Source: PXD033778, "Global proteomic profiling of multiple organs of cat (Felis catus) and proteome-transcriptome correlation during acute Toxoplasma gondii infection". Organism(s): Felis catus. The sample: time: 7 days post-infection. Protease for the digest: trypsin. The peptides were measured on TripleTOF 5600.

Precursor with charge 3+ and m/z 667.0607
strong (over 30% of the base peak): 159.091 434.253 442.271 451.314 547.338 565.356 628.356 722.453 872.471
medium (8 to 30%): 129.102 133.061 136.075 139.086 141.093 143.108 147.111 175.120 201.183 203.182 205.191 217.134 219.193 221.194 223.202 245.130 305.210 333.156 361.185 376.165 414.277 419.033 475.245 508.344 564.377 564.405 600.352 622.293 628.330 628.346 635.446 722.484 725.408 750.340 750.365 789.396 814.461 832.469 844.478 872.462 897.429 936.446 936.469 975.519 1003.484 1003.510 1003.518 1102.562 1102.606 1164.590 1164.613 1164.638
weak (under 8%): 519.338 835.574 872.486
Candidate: [+304.2054]-ELPSTFGQLSALK[+304.2054]
Assignment confidence: 99%
Other contenders: none
Intensity explained: 33%
Backbone bonds with an ion: 8 of 12
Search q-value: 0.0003
Source protein: Leucine rich repeat containing 57 (LRRC57, A0ABI7XS16)
Protein positions: 99-111
Taxon: Felis catus
Order not fixed by the main ion series: P3-T5, F6-Q8
Annotated peaks: {"305.210": "tag ion", "333.156": "internal FGQ", "434.253": "b_1", "451.314": "y_1", "519.338": "a_2", "547.338": "b_2", "564.405": "y_2", "635.446": "y_3", "722.484": "y_4", "814.461": "b_5-H2O", "832.469": "b_5", "1164.613": "b_8"}